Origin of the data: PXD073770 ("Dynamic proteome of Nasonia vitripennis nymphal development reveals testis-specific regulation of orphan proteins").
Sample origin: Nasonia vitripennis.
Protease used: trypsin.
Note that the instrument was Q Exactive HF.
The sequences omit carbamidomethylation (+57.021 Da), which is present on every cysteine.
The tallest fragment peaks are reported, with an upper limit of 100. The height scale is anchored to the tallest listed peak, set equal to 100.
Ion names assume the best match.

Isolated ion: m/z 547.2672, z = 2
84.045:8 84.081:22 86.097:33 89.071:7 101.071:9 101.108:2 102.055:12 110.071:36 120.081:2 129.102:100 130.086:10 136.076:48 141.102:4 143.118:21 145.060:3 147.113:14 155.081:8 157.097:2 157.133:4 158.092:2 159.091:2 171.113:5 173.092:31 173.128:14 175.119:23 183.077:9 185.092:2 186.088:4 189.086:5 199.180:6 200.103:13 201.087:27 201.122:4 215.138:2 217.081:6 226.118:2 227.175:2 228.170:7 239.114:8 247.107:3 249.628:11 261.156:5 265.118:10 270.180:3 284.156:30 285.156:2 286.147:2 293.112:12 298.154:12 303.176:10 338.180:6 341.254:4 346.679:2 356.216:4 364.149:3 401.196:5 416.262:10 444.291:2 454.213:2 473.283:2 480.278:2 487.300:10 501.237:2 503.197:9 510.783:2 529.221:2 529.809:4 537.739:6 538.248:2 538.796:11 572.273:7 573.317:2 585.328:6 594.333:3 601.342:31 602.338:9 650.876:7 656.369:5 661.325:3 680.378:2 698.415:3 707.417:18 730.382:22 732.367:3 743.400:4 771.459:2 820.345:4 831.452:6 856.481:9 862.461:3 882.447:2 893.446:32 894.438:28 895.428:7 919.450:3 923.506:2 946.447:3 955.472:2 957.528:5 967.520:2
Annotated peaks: y(1) +R at 175.12 | y(2) +Q at 303.18 | y(3) +I at 416.26 | y(4) +A at 487.30 | y(5) +N at 601.34 | y(6) +E at 730.38 | y(7) +Y at 893.45 | b(2) +AE at 201.09 | b(3) +Y at 364.15 | y(1)-NH3 at 158.09 | y(2)-NH3 at 286.15 | b(2)-H2O at 183.08 | a(2) at 173.09 | imm E-H2O at 84.05 | imm L/I at 86.10 | imm Q at 101.07 | imm E at 102.06 | imm Y at 136.08
Putative IDs:
1. AEYENAIQR: 0.99
PTMs: none; Precursor error: -0.1 ppm; Protein's organism: Nasonia vitripennis; Neutral mass: 1092.520 Da; Stretches of unproven order: A1-E2
Probable co-eluting peptide: HTLSPDVAVR (2+, m/z 547.80): b(2) at 239.11 | y(4) at 444.29 | y(6) at 656.37 | y(7) at 743.40 | y(9) at 957.53